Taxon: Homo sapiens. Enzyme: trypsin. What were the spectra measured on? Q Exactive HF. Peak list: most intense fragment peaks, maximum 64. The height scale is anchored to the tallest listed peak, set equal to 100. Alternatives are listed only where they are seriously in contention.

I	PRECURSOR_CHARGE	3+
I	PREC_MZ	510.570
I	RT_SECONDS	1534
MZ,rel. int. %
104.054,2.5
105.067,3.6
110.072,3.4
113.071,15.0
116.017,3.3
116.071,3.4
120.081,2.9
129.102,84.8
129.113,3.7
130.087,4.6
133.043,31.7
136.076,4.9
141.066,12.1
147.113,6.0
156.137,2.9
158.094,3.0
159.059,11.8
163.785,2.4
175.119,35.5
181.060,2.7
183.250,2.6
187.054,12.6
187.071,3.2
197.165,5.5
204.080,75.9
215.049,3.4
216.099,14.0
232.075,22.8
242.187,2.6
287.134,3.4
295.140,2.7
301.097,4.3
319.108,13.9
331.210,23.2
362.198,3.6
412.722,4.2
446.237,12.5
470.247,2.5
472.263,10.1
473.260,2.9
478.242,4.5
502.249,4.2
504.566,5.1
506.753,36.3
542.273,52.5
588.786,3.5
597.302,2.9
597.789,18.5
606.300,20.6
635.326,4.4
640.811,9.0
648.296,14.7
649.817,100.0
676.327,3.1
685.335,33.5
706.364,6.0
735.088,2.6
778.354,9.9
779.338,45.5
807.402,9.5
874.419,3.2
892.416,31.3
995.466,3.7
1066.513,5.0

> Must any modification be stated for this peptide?
Yes. What should be reported: carbamidomethylation on C1.

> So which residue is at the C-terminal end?
R (arginine).

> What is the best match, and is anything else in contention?
C(+57.02)ASQAGMTAYGTRR
Match probability: 99%

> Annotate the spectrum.
175.12: y1 +R, 362.20: y6²⁺, 412.72: y7²⁺ +T, 478.24: y8²⁺ +M, 506.75: y9²⁺ +G, 542.27: y10²⁺ +A, 606.30: y11²⁺ +Q, 649.82: y12²⁺ +S, 685.34: y13²⁺ +A, 232.08: b2 +C(+57.02)A, 319.11: b3 +S, 158.09: y1-NH3, 472.26: y4-NH3, 635.33: y5-NH3, 706.36: y6-NH3, 995.47: y9-NH3, 1066.51: y10-NH3, 597.79: y11-NH3²⁺, 640.81: y12-H2O²⁺, 676.33: y13-H2O²⁺, 301.10: b3-H2O, 133.04: a1, 204.08: a2, 504.57: precursor-H2O³⁺, 216.10: int. SQ, 287.13: int. ASQ, 104.05: immonium M, 129.11: immonium R, 136.08: immonium Y

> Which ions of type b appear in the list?
b2 and b3.

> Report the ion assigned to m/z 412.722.
m/z 412.722 is identified as y7²⁺, representing the last 7 residues (TAYGTRR), charge 2+.

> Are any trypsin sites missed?
1, located after R13.

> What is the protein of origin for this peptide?
Calponin-3 (CNN3, Q15417), residues 173 to 186.